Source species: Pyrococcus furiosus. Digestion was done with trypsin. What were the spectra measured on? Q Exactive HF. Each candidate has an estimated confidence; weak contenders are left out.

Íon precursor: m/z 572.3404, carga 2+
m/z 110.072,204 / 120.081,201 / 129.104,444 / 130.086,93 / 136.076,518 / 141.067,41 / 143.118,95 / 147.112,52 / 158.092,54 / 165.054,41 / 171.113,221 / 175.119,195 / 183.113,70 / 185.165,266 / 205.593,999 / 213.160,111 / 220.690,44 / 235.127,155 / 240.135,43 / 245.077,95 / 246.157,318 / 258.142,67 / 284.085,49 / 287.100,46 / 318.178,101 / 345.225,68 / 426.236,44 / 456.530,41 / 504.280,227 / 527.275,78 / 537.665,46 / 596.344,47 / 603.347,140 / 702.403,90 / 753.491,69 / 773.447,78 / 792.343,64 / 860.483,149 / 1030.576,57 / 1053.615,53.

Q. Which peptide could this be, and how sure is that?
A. IGLSAVVSVGNK (prob. 0.99)

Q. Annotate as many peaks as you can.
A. 129.104 = y1-H2O, 504.280 = y5, 171.113 = b2, 860.483 = y9, 603.347 = y6, 318.178 = y3, 143.118 = a2, 130.086 = y1-NH3, 702.403 = y7, 773.447 = y8, 258.142 = int(GLS), 1030.576 = y11, 147.112 = y1, 240.135 = int(GLS-H2O)

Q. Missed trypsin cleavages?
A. None were missed.

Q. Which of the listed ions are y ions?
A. y1, y3, y5, y6, y7, y8, y9 and y11.